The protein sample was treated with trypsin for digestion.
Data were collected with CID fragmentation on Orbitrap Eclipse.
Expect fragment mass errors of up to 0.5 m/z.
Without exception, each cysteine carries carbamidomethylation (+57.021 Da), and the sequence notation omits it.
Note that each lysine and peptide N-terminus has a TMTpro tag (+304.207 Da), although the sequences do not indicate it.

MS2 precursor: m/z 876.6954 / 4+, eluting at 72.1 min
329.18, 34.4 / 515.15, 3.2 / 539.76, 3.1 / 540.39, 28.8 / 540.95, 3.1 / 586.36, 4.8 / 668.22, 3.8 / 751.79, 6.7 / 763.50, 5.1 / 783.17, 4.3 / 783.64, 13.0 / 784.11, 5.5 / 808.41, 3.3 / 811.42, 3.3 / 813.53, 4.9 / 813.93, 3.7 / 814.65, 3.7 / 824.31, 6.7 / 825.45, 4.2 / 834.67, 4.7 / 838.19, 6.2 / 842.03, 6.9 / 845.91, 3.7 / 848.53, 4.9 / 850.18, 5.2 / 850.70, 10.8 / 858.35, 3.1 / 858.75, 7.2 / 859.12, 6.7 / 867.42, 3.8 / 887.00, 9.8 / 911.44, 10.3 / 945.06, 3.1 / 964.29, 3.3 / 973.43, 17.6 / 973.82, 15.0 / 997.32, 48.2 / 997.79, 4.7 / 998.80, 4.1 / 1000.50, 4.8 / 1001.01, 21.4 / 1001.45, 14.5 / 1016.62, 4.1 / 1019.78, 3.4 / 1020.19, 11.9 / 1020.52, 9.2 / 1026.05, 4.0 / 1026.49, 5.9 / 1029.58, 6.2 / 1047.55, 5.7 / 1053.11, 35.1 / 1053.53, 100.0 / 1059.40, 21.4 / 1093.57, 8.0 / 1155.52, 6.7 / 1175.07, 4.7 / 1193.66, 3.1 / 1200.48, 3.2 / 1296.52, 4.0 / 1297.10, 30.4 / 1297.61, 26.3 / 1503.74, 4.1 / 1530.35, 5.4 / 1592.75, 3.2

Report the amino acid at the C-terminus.
The residue is arginine (R).

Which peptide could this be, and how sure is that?
DKGAVPCTYTADIGQYDEPDIASVPGR
Est. probability: 0.99

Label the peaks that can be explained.
329.18 [y3], 515.15 [y5], 540.39 [b5²⁺], 586.36 [y6], 887.00 [b11²⁺], 911.44 [y9], 1001.01 [b13²⁺], 1020.52 [b14-H2O²⁺], 1029.58 [b14²⁺], 1093.57 [b15²⁺], 1155.52 [y11], 1175.07 [b16²⁺], 1297.10 [b18²⁺], 1503.74 [y14]